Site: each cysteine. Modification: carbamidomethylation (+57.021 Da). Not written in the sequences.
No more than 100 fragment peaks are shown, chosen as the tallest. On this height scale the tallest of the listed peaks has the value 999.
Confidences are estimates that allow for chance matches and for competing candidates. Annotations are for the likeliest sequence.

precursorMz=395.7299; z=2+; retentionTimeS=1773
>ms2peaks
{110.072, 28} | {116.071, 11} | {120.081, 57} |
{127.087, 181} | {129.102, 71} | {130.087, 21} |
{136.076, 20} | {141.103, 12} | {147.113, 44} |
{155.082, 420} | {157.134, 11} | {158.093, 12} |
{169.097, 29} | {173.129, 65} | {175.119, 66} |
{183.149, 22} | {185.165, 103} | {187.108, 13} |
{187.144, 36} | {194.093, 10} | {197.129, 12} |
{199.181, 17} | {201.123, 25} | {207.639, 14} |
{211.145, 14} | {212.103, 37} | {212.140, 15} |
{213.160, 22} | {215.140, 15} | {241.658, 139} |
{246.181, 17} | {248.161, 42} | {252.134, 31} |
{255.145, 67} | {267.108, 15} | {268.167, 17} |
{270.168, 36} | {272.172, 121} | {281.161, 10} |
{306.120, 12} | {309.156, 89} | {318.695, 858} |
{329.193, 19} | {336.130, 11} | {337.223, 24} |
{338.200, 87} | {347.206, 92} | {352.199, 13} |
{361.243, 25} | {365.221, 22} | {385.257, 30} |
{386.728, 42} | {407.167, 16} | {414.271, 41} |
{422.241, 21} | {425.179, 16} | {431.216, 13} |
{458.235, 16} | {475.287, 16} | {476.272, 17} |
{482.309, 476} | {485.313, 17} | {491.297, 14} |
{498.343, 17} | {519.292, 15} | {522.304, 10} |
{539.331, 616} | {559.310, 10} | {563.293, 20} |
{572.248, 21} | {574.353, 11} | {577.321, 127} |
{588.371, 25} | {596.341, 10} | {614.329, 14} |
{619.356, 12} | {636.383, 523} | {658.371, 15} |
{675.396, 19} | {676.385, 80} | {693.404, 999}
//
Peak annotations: 175.119 [y1+ +R]; 272.172 [y2+ +P]; 385.257 [y3+ +L]; 482.309 [y4+ +P]; 241.658 [y4++]; 539.331 [y5+ +G]; 270.168 [y5++]; 636.383 [y6+ +P]; 318.695 [y6++]; 693.404 [y7+ +G]; 347.206 [y7++]; 155.082 [b2+ +PG]; 252.134 [b3+ +P]; 309.156 [b4+ +G]; 519.292 [b6+ +PL]; 158.093 [y1-NH3+]; 255.145 [y2-NH3+]; 522.304 [y5-NH3+]; 619.356 [y6-NH3+]; 127.087 [a2+]; 281.161 [a4+]; 491.297 [a6+]; 386.728 [prec-H2O++]; 183.149 [internal PL-CO]; 211.145 [internal PL]; 212.103 [internal GPG]; 268.167 [internal GPL]; 365.221 [internal PGPL]
Suggested sequence: PGPGPLPR
Probability correct: 99%
PTMs: none
Calculated mass: 789.4497 Da
Backbone bonds with an ion: 7 of 7
Organism: Homo sapiens
Precursor neutral mass: 789.445 Da

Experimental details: Sample organism: Homo sapiens. Fragmentation method: HCD.